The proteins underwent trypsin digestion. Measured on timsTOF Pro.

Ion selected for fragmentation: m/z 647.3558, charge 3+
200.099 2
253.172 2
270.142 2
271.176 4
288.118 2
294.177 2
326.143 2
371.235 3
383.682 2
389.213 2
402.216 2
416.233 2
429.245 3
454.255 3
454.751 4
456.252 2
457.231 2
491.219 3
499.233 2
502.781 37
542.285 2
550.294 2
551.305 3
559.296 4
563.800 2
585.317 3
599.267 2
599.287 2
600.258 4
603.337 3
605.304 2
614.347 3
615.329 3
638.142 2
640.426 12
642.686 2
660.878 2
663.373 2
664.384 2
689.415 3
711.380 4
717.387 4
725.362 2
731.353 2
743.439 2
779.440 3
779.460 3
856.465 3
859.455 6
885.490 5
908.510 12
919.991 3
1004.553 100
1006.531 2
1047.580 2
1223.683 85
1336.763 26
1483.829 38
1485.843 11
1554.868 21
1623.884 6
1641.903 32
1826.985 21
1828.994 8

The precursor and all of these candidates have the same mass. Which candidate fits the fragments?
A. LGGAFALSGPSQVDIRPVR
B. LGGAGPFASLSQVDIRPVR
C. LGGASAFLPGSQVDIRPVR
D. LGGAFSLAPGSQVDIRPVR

The answer is C. Matches (b and y ions) = 7 for A, 5 for B, 11 for C and 7 for D.

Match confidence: firm
Peak identities:
y3: 371.235
y5: 640.426
y11: 1223.683
y12: 1336.763
y13: 1483.829
y14: 1554.868
y15: 1641.903
y17^2+: 885.490
y18: 1826.985
b6: 457.231
b8: 717.387
y11-H2O^2+: 603.337
y15-H2O: 1623.884
a6: 429.245